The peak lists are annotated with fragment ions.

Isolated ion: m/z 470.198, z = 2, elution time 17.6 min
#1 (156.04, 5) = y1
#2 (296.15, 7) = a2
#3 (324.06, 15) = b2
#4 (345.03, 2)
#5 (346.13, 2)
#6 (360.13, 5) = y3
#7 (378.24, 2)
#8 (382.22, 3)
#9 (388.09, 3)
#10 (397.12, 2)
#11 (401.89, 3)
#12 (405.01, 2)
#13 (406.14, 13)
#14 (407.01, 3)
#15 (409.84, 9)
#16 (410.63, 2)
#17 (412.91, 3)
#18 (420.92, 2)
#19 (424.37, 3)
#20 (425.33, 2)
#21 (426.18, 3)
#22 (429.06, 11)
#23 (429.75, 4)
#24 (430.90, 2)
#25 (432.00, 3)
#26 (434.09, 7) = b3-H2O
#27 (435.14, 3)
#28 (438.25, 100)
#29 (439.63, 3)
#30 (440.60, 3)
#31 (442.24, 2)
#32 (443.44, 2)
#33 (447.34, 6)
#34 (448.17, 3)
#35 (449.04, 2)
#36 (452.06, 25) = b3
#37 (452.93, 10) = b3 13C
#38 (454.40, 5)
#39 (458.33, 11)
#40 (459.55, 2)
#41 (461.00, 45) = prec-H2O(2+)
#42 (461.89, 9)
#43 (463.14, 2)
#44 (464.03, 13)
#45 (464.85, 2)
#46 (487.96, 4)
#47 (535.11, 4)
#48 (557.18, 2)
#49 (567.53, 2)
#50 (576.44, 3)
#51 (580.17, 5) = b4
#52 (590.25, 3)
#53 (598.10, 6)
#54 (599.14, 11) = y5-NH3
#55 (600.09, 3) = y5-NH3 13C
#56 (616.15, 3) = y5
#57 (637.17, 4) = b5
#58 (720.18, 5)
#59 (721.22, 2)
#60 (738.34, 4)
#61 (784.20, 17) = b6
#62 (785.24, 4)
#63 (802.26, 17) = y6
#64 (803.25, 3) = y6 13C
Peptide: HWQQGM[Oxidation]H 99%
Elemental formula: C40H54N14O11S
Calculated monoisotopic mass: 938.3817 Da
Intensity explained: 39%
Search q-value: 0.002
Protein match: Trehalose-6-phosphate hydrolase (treC, P28904)
Position in protein: 306-312
Neutral mass: 938.381 Da
Cleavage: one end was not made by the enzyme

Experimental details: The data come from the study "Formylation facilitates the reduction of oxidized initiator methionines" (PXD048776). The sample was obtained from Escherichia coli. Sample details: method: C18 nanoLC, Orbitrap Fusion Lumos, positive mode, DDA CID. The protease used was trypsin. Frag. method: CID. Low-resolution MS/MS; allow 0.5 m/z on fragment masses.